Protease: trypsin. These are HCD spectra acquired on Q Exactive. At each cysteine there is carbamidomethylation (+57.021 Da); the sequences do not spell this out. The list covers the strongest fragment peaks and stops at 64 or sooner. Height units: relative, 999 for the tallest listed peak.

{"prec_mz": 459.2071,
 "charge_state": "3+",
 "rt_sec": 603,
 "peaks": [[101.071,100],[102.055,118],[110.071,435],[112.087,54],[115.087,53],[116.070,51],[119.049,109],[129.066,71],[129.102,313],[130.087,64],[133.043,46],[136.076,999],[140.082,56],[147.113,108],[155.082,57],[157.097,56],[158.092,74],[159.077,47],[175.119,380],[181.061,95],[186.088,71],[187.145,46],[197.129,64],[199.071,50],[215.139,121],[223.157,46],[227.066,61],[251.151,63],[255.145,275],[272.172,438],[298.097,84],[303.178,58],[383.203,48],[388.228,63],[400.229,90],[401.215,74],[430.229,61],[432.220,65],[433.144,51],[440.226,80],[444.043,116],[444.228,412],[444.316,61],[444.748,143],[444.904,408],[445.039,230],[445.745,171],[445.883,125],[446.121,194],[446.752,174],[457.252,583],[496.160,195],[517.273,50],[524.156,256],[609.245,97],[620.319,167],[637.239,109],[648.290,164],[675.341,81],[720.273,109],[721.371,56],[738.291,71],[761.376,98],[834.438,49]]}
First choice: EDCHLTYGQPR 99%
Modified residues: only the fixed ones; Calculated monoisotopic mass: 1374.5986 Da; Intensity explained: 54%; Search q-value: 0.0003; Residues whose order the peaks leave open: E1-H4
Annotated peaks: 175.12 [y(1)]; 272.17 [y(2)]; 400.23 [y(3)]; 457.25 [y(4)]; 620.32 [y(5)]; 721.37 [y(6)]; 834.44 [y(7)]; 158.09 [y(1)-NH3]; 255.15 [y(2)-NH3]; 383.20 [y(3)-NH3]; 440.23 [y(4)-NH3]; 227.07 [b(2)-H2O]; 524.16 [b(4)-H2O]; 637.24 [b(5)-H2O]; 738.29 [b(6)-H2O]; 102.06 [a(1)]; 186.09 [int GQ]; 187.15 [int LT-CO]; 197.13 [int LT-H2O]; 215.14 [int LT]; 223.16 [int HL-CO]; 251.15 [int HL]; 298.10 [int CH]; 101.07 [immonium Q]; 110.07 [immonium H]; 112.09 [immonium R-NH3]; 133.04 [immonium C(cam)]; 136.08 [immonium Y]